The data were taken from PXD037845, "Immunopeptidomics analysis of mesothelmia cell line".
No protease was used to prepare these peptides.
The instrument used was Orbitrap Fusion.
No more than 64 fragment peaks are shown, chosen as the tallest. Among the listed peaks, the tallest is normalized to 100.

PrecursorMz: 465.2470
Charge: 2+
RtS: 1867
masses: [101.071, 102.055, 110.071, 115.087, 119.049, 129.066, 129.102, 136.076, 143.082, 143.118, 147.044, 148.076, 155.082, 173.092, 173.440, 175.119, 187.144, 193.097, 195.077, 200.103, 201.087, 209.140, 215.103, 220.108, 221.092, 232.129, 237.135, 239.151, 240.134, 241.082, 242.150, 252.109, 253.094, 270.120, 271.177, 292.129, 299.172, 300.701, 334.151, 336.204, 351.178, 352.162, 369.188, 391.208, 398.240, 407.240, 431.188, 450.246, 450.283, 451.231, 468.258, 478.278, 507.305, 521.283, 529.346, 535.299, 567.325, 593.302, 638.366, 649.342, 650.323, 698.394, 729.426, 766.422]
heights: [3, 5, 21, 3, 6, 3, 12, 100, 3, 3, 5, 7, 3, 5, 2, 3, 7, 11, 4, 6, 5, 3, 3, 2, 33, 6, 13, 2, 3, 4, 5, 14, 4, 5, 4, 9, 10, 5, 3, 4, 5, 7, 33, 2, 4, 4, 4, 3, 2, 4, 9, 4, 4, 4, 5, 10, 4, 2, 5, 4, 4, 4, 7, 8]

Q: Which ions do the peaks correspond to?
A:
  136.08 imm(Y)
  369.19 y3
  221.09 b2
  110.07 imm(H)
  252.11 internal-HN
  237.14 internal-VH
  193.10 a2
  299.17 internal-GAAV
  468.26 y4
  292.13 b3
  766.42 y8
  352.16 y3-NH3
  232.13 y2
  200.10 internal-GAA
  351.18 y3-H2O
  242.15 internal-AAV
  638.37 y6
  336.20 internal-VVH
  407.24 internal-AVVH
  567.33 y5
  451.23 y4-NH3
  209.14 internal-VH-CO
  101.07 internal-GA-CO
  115.09 internal-AA-CO
  215.10 y2-NH3
  129.07 internal-GA
  143.08 internal-AA
  450.25 y4-H2O

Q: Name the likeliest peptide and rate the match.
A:
* YGAAVVHNV | firm

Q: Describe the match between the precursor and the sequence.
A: That is an error of +3.0 ppm, since the calculated m/z is 465.2456.

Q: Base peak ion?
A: Identity of m/z 136.076: imm(Y) - the immonium ion of tyrosine.

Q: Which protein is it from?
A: E3 ubiquitin-protein ligase RNF167 (RNF167, Q9H6Y7), residues 106 to 114.